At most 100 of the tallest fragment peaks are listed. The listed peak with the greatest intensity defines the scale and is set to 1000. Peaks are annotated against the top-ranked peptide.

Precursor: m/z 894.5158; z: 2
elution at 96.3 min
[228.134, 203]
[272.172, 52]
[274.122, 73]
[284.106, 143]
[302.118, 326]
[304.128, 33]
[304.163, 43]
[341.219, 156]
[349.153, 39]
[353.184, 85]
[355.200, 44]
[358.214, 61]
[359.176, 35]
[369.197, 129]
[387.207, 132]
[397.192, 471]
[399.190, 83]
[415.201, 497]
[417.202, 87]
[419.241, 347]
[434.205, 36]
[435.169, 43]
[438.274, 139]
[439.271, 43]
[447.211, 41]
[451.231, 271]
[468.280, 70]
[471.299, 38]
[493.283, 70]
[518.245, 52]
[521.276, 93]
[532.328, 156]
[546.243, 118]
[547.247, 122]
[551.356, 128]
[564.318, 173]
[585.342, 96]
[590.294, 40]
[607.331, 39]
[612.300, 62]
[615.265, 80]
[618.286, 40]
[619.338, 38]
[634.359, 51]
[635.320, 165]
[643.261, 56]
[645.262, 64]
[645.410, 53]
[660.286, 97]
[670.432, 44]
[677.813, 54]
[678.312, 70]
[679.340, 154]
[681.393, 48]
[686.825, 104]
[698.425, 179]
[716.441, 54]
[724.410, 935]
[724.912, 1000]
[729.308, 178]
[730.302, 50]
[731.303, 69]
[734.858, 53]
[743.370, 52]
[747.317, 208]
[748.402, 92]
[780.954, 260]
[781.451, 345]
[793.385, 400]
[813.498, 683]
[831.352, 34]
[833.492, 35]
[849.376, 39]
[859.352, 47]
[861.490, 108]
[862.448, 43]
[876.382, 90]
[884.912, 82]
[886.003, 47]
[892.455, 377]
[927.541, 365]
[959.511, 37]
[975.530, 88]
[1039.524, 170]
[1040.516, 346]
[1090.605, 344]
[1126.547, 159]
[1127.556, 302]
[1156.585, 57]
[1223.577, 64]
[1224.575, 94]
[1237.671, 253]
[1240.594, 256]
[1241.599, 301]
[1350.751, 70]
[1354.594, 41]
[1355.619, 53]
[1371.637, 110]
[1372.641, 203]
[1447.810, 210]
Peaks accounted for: no ion series assigned
Putative peptide: none found
Measured neutral mass: 1787.017 Da

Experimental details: The sample analysed here came from Adineta vaga. The sample: material: whole animal soluble protein extract. Enzyme: trypsin. Instrument used: timsTOF Pro.